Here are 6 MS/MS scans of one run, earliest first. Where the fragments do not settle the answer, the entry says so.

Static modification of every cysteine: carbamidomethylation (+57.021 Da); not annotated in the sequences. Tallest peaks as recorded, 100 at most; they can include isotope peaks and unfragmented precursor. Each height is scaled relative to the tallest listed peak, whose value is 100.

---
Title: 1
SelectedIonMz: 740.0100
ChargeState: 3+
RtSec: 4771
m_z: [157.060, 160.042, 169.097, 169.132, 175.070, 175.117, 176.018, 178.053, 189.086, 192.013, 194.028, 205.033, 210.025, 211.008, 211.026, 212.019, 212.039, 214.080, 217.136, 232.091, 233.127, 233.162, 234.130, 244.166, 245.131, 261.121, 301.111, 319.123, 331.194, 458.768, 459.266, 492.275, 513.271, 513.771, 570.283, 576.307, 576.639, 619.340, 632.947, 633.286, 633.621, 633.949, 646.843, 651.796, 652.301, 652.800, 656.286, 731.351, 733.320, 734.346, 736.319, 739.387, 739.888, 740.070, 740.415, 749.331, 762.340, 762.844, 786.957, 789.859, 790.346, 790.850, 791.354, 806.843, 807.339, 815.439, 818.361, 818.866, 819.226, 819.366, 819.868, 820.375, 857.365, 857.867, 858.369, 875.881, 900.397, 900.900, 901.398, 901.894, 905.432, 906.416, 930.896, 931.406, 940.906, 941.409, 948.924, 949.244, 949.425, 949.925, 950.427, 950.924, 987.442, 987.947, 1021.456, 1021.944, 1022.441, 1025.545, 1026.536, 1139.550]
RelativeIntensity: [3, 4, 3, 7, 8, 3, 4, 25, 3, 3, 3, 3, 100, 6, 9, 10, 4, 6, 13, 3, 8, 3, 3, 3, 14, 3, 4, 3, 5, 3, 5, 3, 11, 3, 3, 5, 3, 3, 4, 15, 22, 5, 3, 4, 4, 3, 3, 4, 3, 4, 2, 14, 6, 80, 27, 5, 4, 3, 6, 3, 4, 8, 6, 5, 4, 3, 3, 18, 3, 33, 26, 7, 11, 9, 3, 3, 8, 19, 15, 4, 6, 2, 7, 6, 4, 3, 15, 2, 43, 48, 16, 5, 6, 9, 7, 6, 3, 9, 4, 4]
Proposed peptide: IMLFTN(deam)EDNPHGNDSAKASR
Confidence: 0.85
PTMs: deamidation on N6; Molecular formula: C92H144N28O34S; Precursor neutral mass: 2217.008 Da; Stretches of unproven order: I1-M2, E7-N9, P10-H11, G12-D14, S15-S19
Matched peaks: y1 = 175.117; y6 = 619.340; y9 = 905.432; y11 = 1139.550; y11(2+) = 570.283; y14(2+) = 749.331; y15(2+) = 806.843; y16(2+) = 857.365; y17(2+) = 930.896; y18(2+) = 987.442; b2 = 245.131; a2 = 217.136; p-NH3(3+) = 734.346; y15(2+) 13C = 807.339; y16(2+) 13C = 857.867; y16(2+) 13C2 = 858.369; y17(2+) 13C = 931.406; y18(2+) 13C = 987.947

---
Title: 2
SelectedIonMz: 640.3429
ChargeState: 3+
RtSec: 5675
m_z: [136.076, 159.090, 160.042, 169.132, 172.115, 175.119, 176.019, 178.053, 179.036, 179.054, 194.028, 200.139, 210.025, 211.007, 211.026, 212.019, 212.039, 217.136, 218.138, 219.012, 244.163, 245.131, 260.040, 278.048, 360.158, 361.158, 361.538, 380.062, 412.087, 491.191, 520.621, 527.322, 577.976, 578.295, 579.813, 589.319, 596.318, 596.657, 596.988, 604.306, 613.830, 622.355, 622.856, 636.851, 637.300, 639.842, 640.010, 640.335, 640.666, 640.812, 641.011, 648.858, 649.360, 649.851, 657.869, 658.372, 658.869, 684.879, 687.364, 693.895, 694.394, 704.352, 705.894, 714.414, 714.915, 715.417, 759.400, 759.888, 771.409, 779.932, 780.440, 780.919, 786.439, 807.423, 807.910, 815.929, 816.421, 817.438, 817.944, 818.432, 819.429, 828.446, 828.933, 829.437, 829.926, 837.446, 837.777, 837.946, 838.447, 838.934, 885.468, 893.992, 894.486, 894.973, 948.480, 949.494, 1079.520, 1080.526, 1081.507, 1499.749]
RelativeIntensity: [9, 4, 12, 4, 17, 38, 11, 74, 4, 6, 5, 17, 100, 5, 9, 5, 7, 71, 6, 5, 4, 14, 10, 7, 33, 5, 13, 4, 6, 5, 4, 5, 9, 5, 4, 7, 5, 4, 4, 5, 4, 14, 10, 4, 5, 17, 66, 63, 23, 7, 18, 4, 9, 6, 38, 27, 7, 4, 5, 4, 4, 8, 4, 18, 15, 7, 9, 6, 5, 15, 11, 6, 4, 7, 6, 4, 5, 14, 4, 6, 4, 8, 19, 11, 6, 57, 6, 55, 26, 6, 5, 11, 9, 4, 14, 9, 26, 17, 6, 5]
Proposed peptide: MIDMLAANSGRVTNLRR via the M+1 peak
Confidence: 0.99
PTMs: none; Molecular formula: C78H140N28O24S2; Precursor neutral mass: 1918.007 Da (M+1 peak); Stretches of unproven order: A7-R16
Matched peaks: y1 = 175.119; y11(2+) = 622.355; y12(2+) = 657.869; y13(2+) = 714.414; y14(2+) = 779.932; y15(2+) = 837.446; y16(2+) = 893.992; b2 = 245.131; b3 = 360.158; y12-NH3(2+) = 649.360; y13-NH3(2+) = 705.894; y15-H2O(2+) = 828.446; y15-NH3(2+) = 828.933; y16-NH3(2+) = 885.468; a2 = 217.136; p(3+) = 640.010; a2 13C = 218.138; b3 13C = 361.158; y11(2+) 13C = 622.856; y12(2+) 13C = 658.372; y12(2+) 13C2 = 658.869; y13(2+) 13C = 714.915; y13(2+) 13C2 = 715.417; y14(2+) 13C = 780.440; y15-NH3(2+) 13C = 829.437; y15(2+) 13C = 837.946; y15(2+) 13C2 = 838.447; y16(2+) 13C = 894.486

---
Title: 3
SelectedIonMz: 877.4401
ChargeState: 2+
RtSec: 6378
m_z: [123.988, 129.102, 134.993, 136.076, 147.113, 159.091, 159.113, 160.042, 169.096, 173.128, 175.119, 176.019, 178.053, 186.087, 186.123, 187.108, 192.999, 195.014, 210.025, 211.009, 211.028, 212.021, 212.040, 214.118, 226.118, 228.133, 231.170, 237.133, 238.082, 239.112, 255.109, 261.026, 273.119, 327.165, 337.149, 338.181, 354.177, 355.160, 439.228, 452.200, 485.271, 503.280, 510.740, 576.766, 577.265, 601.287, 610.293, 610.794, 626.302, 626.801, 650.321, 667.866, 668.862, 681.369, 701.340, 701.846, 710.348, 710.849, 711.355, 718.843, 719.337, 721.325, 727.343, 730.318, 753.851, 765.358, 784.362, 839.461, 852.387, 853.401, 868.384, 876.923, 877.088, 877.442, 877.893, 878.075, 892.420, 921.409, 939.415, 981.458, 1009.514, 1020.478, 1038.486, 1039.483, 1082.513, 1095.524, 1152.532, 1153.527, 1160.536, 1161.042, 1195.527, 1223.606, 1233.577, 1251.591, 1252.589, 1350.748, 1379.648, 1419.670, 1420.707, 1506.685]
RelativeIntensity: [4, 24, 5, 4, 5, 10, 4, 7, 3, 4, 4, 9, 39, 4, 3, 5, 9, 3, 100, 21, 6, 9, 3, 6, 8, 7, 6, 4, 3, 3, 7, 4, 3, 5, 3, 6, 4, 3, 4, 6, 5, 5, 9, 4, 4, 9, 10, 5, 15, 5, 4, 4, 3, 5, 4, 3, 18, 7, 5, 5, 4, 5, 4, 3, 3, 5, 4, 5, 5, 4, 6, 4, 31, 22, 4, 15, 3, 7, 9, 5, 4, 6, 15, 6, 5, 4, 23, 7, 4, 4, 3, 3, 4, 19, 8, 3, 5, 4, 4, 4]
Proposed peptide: HVQN(deam)GLDSSVNVQGSVL
Confidence: 0.95
PTMs: deamidation on N4; Molecular formula: C73H120N22O28; Precursor neutral mass: 1752.866 Da; Stretches of unproven order: H1-V2, Q3-L6, V16-L17
Matched peaks: y2 = 231.170; y5 = 503.280; b2 = 237.133; b6 = 650.321; b7 = 765.358; b8 = 852.387; b9 = 939.415; b10 = 1038.486; b11 = 1152.532; b11(2+) = 576.766; b12 = 1251.591; b12(2+) = 626.302; b13 = 1379.648; b14(2+) = 718.843; y5-H2O = 485.271; b9-H2O = 921.409; b10-H2O = 1020.478; b10-H2O(2+) = 510.740; b12-H2O = 1233.577; b14-NH3 = 1419.670; b15-NH3 = 1506.685; b15-NH3(2+) = 753.851; a12 = 1223.606; p(2+) = 877.442; QGS-H2O internal = 255.109; QGS internal = 273.119; b11(2+) 13C = 577.265; b12(2+) 13C = 626.801; b10 13C = 1039.483; b11 13C = 1153.527; b12 13C = 1252.589

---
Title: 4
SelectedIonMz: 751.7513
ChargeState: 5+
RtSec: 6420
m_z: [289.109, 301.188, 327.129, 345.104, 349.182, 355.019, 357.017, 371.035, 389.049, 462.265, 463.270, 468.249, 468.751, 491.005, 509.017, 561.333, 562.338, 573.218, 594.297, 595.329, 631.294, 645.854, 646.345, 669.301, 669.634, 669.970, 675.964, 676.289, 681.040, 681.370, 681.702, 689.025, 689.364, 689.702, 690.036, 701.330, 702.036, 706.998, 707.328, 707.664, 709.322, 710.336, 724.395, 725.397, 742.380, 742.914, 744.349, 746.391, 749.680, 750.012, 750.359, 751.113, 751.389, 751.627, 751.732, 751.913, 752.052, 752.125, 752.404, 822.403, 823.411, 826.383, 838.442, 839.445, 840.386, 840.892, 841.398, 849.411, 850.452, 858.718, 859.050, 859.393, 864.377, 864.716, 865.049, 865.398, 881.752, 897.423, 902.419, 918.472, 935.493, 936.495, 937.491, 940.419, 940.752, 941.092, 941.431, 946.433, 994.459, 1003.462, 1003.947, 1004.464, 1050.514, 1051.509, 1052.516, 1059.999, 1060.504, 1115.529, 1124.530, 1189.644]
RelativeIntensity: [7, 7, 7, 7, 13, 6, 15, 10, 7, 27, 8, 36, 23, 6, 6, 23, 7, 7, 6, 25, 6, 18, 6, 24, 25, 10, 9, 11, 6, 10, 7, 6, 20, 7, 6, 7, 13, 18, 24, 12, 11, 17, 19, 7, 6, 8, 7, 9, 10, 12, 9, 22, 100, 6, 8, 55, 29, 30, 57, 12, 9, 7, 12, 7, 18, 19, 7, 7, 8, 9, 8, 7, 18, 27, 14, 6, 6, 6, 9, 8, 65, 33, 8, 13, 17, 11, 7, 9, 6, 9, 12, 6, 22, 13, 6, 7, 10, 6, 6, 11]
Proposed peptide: HGGYKPSDEHKTDLNPDN(deam)LQGGDDLDPNYVLSSR
Confidence: 0.65
Lower-ranked matches: HGGYKPSDEHKTDLNPDNLQGGDDLDPNYVLSSR via the M+1 peak 0.20; HGGYKPSDEHKTDLNPDNLQ(deam)GGDDLDPNYVLSSR 0.10
Precursor neutral mass: 3753.720 Da
Matched peaks, taking the likeliest candidate: y3 = 349.182; y4 = 462.265; y5 = 561.333; y6 = 724.395; y7 = 838.442; y8 = 935.493; y8(2+) = 468.249; y9 = 1050.514; b12(2+) = 669.301; b15(2+) = 840.386; b17(2+) = 946.433; b17(3+) = 631.294; b18(2+) = 1003.947; b19(2+) = 1060.504; b20(2+) = 1124.530; b23(3+) = 826.383; b25(3+) = 902.419; y8-NH3 = 918.472; b7-NH3 = 710.336; b20-H2O(2+) = 1115.529; NPD internal = 327.129; GGDD internal = 345.104; y4 13C = 463.270; y8(2+) 13C = 468.751; y5 13C = 562.338; y6 13C = 725.397; y7 13C = 839.445; b15(2+) 13C = 840.892; b15(2+) 13C2 = 841.398; y8 13C = 936.495; y8 13C2 = 937.491; y9 13C = 1051.509; y9 13C2 = 1052.516

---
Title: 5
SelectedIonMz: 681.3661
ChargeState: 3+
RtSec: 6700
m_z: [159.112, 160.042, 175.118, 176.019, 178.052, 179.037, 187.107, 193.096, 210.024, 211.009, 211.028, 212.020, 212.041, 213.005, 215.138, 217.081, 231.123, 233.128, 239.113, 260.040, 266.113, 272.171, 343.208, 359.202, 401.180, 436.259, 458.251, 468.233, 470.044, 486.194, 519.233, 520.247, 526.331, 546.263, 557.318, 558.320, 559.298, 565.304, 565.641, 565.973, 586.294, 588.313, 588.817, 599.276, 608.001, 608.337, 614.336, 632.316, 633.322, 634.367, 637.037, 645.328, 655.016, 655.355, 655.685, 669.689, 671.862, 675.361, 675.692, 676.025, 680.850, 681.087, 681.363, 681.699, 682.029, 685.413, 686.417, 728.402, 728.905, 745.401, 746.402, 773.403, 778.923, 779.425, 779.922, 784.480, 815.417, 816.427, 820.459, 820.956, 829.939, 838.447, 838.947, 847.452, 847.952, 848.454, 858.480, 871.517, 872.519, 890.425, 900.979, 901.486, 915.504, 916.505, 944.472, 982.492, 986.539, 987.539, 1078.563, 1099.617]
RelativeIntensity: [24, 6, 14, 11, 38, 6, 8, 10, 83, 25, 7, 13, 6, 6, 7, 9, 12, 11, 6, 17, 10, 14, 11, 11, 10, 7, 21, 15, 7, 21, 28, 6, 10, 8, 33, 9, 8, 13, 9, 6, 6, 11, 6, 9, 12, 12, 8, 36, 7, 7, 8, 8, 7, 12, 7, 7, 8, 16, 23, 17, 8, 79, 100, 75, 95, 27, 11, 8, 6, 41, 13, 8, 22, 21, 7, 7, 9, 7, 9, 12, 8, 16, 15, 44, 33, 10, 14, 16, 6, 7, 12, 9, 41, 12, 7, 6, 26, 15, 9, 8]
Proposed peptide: GYKHTLN(deam)QIDSVKVWPR
Confidence: 0.95
PTMs: deamidation on N7; Molecular formula: C93H144N26O26; Precursor neutral mass: 2041.076 Da; Stretches of unproven order: G1-Y2
Matched peaks: y1 = 175.118; y2 = 272.171; y3 = 458.251; y4 = 557.318; y5 = 685.413; y5(2+) = 343.208; y6 = 784.480; y7 = 871.517; y7(2+) = 436.259; y8 = 986.539; y9 = 1099.617; y10(2+) = 614.336; y11(2+) = 671.862; y12(2+) = 728.402; y13(2+) = 778.923; y14(2+) = 847.452; y14(3+) = 565.304; y15(3+) = 608.001; b7 = 815.417; b10(2+) = 586.294; y14-H2O(2+) = 838.447; b4-H2O = 468.233; a2 = 193.096; p-H2O(3+) = 675.361; p-NH3(3+) = 675.692; p(3+) = 681.363; y4 13C = 558.320; y14(3+) 13C = 565.641; y14(3+) 13C2 = 565.973; y15(3+) 13C = 608.337; p-NH3(3+) 13C = 676.025; p(3+) 13C = 681.699; p(3+) 13C2 = 682.029; y5 13C = 686.417; y12(2+) 13C = 728.905; y13(2+) 13C = 779.425; y13(2+) 13C2 = 779.922; b7 13C = 816.427; y14-H2O(2+) 13C = 838.947; y14(2+) 13C = 847.952; y14(2+) 13C2 = 848.454; y7 13C = 872.519; y8 13C = 987.539

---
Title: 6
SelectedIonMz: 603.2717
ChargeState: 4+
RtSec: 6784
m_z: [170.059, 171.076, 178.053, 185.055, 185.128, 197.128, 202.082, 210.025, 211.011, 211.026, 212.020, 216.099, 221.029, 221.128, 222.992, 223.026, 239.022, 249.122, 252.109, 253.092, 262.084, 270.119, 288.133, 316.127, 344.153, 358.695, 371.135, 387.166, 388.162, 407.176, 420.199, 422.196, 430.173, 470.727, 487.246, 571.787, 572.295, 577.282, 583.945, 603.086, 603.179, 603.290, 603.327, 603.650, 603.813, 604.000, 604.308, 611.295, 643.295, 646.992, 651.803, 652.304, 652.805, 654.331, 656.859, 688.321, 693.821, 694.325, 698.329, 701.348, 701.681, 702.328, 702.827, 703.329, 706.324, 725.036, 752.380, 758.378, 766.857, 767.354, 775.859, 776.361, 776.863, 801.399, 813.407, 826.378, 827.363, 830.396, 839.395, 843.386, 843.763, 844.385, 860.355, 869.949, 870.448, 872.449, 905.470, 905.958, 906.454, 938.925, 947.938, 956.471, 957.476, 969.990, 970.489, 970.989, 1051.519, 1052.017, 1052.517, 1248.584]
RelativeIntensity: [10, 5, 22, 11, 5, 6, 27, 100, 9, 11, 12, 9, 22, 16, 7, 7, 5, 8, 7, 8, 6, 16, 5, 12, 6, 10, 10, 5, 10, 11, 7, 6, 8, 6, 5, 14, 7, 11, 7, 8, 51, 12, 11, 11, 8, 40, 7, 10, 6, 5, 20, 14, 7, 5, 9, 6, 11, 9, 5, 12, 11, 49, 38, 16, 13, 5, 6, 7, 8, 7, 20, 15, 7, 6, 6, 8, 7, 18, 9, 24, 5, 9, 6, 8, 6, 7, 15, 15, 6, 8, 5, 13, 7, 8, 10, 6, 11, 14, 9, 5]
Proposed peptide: SNWEAGNTFTCSVLHEGLHNH
Confidence: 0.99
PTMs: only the fixed ones; Molecular formula: C103H148N32O34S; Precursor neutral mass: 2409.058 Da; Stretches of unproven order: S1-N2, E4-N7, S12-V13, G17-L18, N20-H21
Matched peaks: y2 = 270.119; y3 = 407.176; y5 = 577.282; y6 = 706.324; y7 = 843.386; y7(2+) = 422.196; y8 = 956.471; y10(2+) = 571.787; y11(2+) = 651.803; y12(2+) = 702.328; y13(2+) = 775.859; y14(2+) = 826.378; b2 = 202.082; b3 = 388.162; b8 = 860.355; y2-H2O = 252.109; y2-NH3 = 253.092; y6-H2O = 688.321; y11-NH3(2+) = 643.295; y12-NH3(2+) = 693.821; y13-H2O(2+) = 766.857; y17-NH3(2+) = 938.925; b2-NH3 = 185.055; b3-NH3 = 371.135; AGNT internal = 344.153; WEA internal = 387.166; NWE internal = 430.173; y11(2+) 13C = 652.304; y11(2+) 13C2 = 652.805; y12-NH3(2+) 13C = 694.325; y12(2+) 13C = 702.827; y12(2+) 13C2 = 703.329; y13-H2O(2+) 13C = 767.354; y13(2+) 13C = 776.361; y13(2+) 13C2 = 776.863; y7 13C = 844.385; y8 13C = 957.476

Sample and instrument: Organisms in this study: Homo sapiens and Mus musculus. The digestion used trypsin. Measurements were performed with Q Exactive as the instrument.